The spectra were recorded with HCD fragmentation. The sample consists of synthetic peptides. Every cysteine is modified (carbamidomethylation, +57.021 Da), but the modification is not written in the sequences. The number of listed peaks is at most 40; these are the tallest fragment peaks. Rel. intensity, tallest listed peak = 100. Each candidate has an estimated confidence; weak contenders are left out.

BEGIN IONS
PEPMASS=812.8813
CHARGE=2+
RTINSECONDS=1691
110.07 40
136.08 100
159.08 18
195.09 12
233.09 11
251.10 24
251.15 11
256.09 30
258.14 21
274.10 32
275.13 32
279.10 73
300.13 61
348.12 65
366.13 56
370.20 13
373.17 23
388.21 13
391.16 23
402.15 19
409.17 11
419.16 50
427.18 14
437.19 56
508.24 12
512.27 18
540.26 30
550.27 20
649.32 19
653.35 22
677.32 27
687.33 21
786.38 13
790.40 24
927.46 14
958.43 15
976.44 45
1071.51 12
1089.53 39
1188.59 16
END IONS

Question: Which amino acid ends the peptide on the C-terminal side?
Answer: Serine, i.e. S.

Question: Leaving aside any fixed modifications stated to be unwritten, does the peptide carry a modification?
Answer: No.

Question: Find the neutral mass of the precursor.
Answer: Neutral mass: 1623.748 Da; formula: (m/z − 1.00728) × 2.

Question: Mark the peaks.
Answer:
ion	m/z
imm Y	136.08
b2	279.10
b3-H2O	348.12
y3	300.13
y4	437.19
b3	366.13
b4-H2O	419.16
y9	976.44
imm H	110.07
y10	1089.53
internal DSA	274.10
internal HH	275.13
internal DSA-H2O	256.09
a2	251.10
internal DSAV	373.17
internal SAV	258.14
y6	687.33
y5	550.27
b6	649.32
internal SA	159.08
b11	1188.59
y9-H2O	958.43
internal GTMH	427.18
internal HLH	388.21
y10-H2O	1071.51
internal HG	195.09

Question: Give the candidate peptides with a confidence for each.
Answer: YDSAVLGTMHLHHGS
Confidence: 0.99

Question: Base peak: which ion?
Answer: The peak at m/z 136.08 is imm Y: the immonium ion of tyrosine.